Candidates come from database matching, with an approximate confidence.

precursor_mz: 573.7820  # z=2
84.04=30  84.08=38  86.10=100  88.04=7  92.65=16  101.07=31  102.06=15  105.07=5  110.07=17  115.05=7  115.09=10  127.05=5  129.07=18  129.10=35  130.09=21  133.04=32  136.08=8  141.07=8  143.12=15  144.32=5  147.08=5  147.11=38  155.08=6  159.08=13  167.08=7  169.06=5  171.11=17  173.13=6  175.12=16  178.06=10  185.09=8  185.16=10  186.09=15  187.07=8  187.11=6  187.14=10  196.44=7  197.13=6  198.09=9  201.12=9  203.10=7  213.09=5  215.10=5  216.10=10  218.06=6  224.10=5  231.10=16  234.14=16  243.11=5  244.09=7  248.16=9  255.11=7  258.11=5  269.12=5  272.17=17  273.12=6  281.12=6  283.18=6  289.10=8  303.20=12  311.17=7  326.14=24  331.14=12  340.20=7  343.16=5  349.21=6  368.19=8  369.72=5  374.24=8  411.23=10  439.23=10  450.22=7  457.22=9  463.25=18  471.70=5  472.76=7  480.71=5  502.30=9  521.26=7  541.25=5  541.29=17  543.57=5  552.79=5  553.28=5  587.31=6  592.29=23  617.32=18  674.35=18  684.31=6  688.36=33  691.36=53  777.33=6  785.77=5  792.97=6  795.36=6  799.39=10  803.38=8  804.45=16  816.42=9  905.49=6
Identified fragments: y1 = 147.11; y3 = 303.20; y4 = 374.24; y6 = 502.30; y7 = 617.32; y8 = 688.36; y9 = 816.42; b2 = 171.11; b3 = 331.14; y1-H2O = 129.10; y1-NH3 = 130.09; y9-NH3 = 799.39; a2 = 143.12; ADG internal = 244.09; immonium Q-NH3 = 84.04; immonium K-NH3 = 84.08; immonium L/I = 86.10; immonium D = 88.04; immonium Q = 101.07; immonium C(cam) = 133.04
Candidate peptides: {"LGC(cam)QADGAAGVK": "99%"}
Modified residues: carbamidomethylation on C3 | Molecular formula: C46H79N15O17S | Calculated mass: 1145.5499 Da | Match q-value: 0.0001 | From protein: G protein-coupled receptor kinase (grk5l, A0A671VSG5) | Location: 423-434 | Organism: Sparus aurata

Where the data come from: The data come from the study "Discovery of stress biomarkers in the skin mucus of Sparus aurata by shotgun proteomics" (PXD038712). Organism of origin: Sparus aurata. Recorded for this sample: material: skin mucus; treatment: hypoxia. Digestion protease: trypsin. Tandem mass spectra were obtained on Q Exactive.